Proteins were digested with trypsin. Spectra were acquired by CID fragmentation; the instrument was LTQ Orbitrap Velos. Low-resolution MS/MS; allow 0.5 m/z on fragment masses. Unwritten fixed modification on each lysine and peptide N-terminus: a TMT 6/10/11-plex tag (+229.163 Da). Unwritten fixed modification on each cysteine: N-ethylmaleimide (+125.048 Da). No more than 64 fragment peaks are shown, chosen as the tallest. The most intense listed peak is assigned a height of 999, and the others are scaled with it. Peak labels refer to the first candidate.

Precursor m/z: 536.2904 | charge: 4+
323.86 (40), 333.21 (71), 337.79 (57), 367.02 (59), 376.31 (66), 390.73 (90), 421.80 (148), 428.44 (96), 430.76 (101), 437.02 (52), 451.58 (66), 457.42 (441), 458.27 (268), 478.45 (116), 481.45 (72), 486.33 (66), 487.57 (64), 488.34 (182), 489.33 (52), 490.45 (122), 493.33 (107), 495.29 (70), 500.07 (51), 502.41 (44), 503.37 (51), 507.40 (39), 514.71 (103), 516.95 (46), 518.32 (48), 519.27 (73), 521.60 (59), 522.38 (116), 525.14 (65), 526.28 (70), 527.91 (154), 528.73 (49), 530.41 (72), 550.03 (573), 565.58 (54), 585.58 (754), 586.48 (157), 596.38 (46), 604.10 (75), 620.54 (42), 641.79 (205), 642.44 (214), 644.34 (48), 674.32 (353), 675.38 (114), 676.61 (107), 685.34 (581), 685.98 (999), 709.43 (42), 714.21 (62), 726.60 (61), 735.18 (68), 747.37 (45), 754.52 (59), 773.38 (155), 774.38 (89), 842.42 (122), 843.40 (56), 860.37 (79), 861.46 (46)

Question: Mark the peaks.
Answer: 333.21 (y3+ +ASR); 550.03 (y9++); 585.58 (y10++ +A); 390.73 (y10+++); 641.79 (y11++ +L); 428.44 (y11+++); 685.34 (y12++ +S); 457.42 (y12+++); 490.45 (y13+++ +V); 488.34 (b2+ +EE); 674.32 (b3+ +W); 773.38 (b4+ +V); 860.37 (b5+ +S); 842.42 (b5-H2O+); 489.33 (b2+ isotope); 675.38 (b3+ isotope); 774.38 (b4+ isotope); 843.40 (b5-H2O+ isotope); 861.46 (b5+ isotope)

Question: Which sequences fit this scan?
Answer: EEWVSLAHRPFLDASR
ID confidence: high

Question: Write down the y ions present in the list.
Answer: y3, y9, y10, y11, y12 and y13.